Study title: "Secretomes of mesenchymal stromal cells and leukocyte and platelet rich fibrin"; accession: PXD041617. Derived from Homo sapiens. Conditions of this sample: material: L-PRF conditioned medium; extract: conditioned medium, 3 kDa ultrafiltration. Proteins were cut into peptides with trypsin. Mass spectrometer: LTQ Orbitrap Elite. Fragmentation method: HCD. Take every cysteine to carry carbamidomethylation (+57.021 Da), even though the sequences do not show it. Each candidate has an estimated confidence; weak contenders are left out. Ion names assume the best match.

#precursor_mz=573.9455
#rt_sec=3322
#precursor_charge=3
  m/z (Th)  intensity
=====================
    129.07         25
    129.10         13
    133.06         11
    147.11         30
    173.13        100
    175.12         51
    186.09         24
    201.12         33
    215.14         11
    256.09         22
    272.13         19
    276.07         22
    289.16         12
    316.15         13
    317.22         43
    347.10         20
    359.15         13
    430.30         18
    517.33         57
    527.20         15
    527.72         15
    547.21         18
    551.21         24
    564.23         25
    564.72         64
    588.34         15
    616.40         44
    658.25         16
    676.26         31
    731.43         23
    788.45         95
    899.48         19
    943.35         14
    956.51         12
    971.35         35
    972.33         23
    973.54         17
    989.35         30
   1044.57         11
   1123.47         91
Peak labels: 147.11 (y1 +K); 317.22 (y3 +GI); 430.30 (y4 +I); 517.33 (y5 +S); 616.40 (y6 +V); 731.43 (y7 +D); 788.45 (y8 +G); 973.54 (y10 +GQ); 1044.57 (y11 +A); 201.12 (b2 +TV); 316.15 (b3 +D); 676.26 (b6 +CAE); 129.10 (y1-18); 899.48 (y9-17); 956.51 (y10-17); 658.25 (b6-18); 173.13 (a2); 129.07 (int AG); 186.09 (int GQ); 276.07 (int DC); 347.10 (int DCA); 359.15 (int GDVS)
Ranked matches: {"TVDCAEAGQGDVSIGIK": "confident"}
Formula: C70H118N20O28S | Calculated mass: 1718.8145 Da | Bond coverage: 11 of 16 | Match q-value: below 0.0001 | Protein match: Filamin-A (FLNA, P21333) | Organism: Homo sapiens | Observed mass: 1718.815 Da